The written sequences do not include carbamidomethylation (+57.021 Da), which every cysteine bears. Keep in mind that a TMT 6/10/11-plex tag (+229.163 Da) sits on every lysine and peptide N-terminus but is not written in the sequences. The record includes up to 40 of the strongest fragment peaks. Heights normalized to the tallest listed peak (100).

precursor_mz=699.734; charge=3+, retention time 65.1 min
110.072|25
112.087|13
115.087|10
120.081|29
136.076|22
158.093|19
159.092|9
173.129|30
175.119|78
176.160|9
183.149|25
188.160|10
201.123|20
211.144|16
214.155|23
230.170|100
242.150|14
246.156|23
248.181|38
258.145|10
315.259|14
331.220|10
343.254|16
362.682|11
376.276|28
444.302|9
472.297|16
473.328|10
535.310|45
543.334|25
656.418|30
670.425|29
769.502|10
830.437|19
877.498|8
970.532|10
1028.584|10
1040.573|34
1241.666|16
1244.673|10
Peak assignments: y1 175.119, y2 246.156, y6 670.425, y9(2+) 535.310, b1 343.254, b2 472.297, b3 543.334, b4 656.418, b5 769.502, b8 1028.584, y1-NH3 158.093, a1 315.259, a2 444.302, IGS internal 258.145, R-NH3 immonium 112.087, intact tag 230.170
Putative peptide: IEALIGSDNREPLLTAR (confidence 99%)
Modified residues: only the fixed ones
Theoretical neutral mass: 2096.1793 Da
Share of listed intensity explained: 51%
Source protein: UvrABC system protein A (uvrA, Q31PZ0)
Protein positions: 493-509
Protein's organism: Synechococcus elongatus
Observed mass: 2096.180 Da
Order not fixed by the main ion series: G6-D8, N9-E11, P12-T15

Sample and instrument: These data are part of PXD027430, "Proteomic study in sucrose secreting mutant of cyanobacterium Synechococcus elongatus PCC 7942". The sample was sourced from Synechococcus elongatus PCC 7942 = FACHB-805. Experimental condition: strain: PCC 7942. The peptides result from digestion with trypsin. Which instrument? Q Exactive HF.